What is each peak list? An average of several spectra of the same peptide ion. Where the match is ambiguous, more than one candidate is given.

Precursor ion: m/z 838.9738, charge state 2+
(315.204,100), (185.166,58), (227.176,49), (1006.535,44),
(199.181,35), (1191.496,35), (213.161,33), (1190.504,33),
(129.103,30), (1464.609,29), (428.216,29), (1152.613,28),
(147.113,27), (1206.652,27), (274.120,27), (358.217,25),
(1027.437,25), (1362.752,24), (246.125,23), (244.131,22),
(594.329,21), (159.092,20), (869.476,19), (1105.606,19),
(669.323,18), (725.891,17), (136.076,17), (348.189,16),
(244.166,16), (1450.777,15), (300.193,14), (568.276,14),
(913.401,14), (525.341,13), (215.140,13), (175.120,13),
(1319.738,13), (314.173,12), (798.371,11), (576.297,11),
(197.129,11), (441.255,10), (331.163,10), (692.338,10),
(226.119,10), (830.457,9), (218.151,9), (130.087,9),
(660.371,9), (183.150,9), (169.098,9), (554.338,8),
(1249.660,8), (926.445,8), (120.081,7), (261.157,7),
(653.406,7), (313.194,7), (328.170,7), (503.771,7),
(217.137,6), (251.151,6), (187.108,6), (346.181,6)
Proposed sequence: IIMLTVHTENPLPAK
Estimated confidence: firm, 99%
Modified residues: none
Explained intensity: 49%
Backbone bonds with an ion: 11 of 14
Protein: Response regulator UvrY (uvrY, P0AED5)
Organism: Escherichia coli
Residues whose order the peaks leave open: T8-N10
Annotation:
| m/z | ion |
|---|---|
| 129.103 | y1-H2O |
| 130.087 | y1-NH3 |
| 147.113 | y1 |
| 169.098 | int PA |
| 197.129 | int LT-H2O |
| 199.181 | a2 |
| 215.140 | int LT |
| 218.151 | y2 |
| 227.176 | b2 |
| 315.204 | y3 |
| 328.170 | int MLT-H2O |
| 346.181 | int MLT |
| 358.217 | b3 |
| 503.771 | y9^2+ |
| 525.341 | y5 |
| 554.338 | b5-H2O |
| 653.406 | b6-H2O |
| 660.371 | y12^2+ |
| 725.891 | y13^2+ |
| 830.457 | p-NH3^2+ |
| 869.476 | y8 |
| 1006.535 | y9 |
| 1105.606 | y10 |
| 1152.613 | b10 |
| 1206.652 | y11 |
| 1249.660 | b11 |
| 1319.738 | y12 |
| 1362.752 | b12 |
| 1450.777 | y13 |

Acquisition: The sample analysed here came from Escherichia coli. Fragmentation was done with HCD.